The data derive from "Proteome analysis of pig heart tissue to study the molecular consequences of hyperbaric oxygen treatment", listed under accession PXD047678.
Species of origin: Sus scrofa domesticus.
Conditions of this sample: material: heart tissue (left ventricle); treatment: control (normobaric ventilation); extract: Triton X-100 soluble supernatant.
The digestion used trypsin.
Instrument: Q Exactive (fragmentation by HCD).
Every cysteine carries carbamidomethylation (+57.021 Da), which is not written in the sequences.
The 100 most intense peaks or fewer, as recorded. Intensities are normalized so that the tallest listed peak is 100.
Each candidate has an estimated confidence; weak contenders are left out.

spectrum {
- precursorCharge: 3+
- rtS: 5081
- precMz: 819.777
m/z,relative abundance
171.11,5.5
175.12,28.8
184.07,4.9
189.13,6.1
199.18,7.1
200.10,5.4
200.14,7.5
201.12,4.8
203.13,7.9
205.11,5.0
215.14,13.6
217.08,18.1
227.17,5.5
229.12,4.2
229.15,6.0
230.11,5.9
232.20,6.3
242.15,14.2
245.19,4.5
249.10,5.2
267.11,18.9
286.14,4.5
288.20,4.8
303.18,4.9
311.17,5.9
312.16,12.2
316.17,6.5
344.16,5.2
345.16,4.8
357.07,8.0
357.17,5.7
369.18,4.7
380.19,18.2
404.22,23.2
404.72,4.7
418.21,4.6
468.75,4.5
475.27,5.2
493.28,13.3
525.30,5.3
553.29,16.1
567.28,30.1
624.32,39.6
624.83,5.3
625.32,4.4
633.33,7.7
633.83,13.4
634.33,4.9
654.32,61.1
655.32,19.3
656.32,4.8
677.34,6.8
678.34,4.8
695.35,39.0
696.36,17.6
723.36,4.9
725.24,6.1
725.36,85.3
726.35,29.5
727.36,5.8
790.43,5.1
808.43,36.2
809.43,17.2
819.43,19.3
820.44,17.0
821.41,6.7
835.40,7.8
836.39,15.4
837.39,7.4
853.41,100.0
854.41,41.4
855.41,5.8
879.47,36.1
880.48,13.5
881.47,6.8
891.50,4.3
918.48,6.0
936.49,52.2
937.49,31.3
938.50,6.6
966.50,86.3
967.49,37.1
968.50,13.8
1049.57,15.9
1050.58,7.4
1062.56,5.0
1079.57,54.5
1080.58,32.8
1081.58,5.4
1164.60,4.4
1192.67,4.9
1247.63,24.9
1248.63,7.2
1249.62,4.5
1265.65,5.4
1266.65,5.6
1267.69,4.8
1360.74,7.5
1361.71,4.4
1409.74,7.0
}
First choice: EHLLMALAGIDTLLIQASYTQR
Assignment confidence: confident, 99%
Modified residues: none
Bond coverage: 20 of 21
Precursor neutral mass: 2456.309 Da
Peaks accounted for:
853.41  y7
966.50  y8
725.36  y6
654.32  y5
1079.57  y9
936.49  b9
854.41  y7 isotope
624.32  b5
695.35  b6
967.49  y8 isotope
808.43  b7
879.47  b8
1080.58  y9 isotope
937.49  b9 isotope
567.28  y4
726.35  y6 isotope
175.12  y1
1247.63  b12-18
404.22  y3
655.32  y5 isotope
267.11  b2
380.19  b3
217.08  internal DT
696.36  b6 isotope
1049.57  b10
836.39  y7-17
242.15  internal IQ
968.50  y8 2nd isotope
215.14  internal TL
880.48  b8 isotope
493.28  b4
835.40  y7-18
633.33  b12^2+
1360.74  b13-18
1050.58  b10 isotope
837.39  y7-17 isotope
1248.63  b12-18 isotope
199.18  internal LL-28
677.34  b6-18
938.50  b9 2nd isotope
316.17  internal LMA
918.48  b9-18
230.11  internal TQ
855.41  y7 2nd isotope
727.36  y6 2nd isotope
357.17  internal AGID
1266.65  b12 isotope
171.11  internal GI
227.17  internal LL
200.10  internal QA
1265.65  b12
1081.58  y9 2nd isotope
525.30  b10^2+
475.27  b4-18
249.10  b2-18
790.43  b7-18
1062.56  y9-17
303.18  y2
1192.67  y10
201.12  internal ID-28
678.34  b6-18 isotope
418.21  y7-18^2+
468.75  b9^2+
1164.60  b11
625.32  b5 isotope
229.12  internal ID